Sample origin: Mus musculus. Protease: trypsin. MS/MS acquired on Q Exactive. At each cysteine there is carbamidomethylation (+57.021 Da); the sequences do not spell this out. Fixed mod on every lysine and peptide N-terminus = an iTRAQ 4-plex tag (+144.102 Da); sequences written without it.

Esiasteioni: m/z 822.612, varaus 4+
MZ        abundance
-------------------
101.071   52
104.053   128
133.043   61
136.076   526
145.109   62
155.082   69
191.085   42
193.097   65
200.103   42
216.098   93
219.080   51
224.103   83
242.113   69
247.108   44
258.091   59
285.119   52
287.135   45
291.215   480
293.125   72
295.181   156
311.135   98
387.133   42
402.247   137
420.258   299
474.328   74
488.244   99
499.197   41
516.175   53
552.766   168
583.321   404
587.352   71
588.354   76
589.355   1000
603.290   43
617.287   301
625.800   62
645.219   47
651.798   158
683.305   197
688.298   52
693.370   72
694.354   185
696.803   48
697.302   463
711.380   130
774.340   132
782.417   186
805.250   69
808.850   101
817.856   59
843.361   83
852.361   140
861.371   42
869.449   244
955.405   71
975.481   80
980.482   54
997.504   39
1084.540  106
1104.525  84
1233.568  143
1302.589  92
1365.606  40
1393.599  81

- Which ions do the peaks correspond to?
  101.071 [imm Q], 104.053 [imm M], 133.043 [imm C(cam)], 136.076 [imm Y], 145.109 [intact tag], 155.082 [internal-PG], 191.085 [internal-SM-CO], 200.103 [internal-AQ], 216.098 [internal-SQ], 219.080 [internal-SM], 224.103 [internal-PGS-H2O], 242.113 [internal-PGS], 258.091 [internal-PC], 287.135 [internal-QSA], 291.215 [y1], 295.181 [b3++], 387.133 [internal-PCE], 402.247 [y2-H2O], 420.258 [y2], 474.328 [b2], 488.244 [b6++], 516.175 [internal-PCEE], 552.766 [b7++], 583.321 [y3], 589.355 [b3], 617.287 [b8++], 645.219 [internal-PCEEE], 688.298 [b9-H2O++], 693.370 [y4-H2O], 694.354 [y4-NH3], 697.302 [b9++], 711.380 [y4], 774.340 [b11++], 782.417 [y5], 805.250 [internal-PCEEEC], 808.850 [b12-H2O++], 817.856 [b12++], 852.361 [b13-H2O++], 861.371 [b13++], 869.449 [y6], 955.405 [b15++], 975.481 [b6], 980.482 [y7-NH3], 997.504 [y7], 1084.540 [y8], 1104.525 [b7], 1233.568 [b8], 1365.606 [a9], 1393.599 [b9]

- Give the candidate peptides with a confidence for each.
  GKDPCEEECPGSSMGYMSQSAQYEK - near certain

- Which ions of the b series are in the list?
  b2, b3, b6, b7, b8, b9, b11, b12, b13 and b15.

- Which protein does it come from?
  A-kinase anchor protein 4 (Akap4, Q60662), residues 564 to 588 (not unique: other genes encoding it, 1).

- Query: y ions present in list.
  y1, y2, y3, y4, y5, y6, y7 and y8.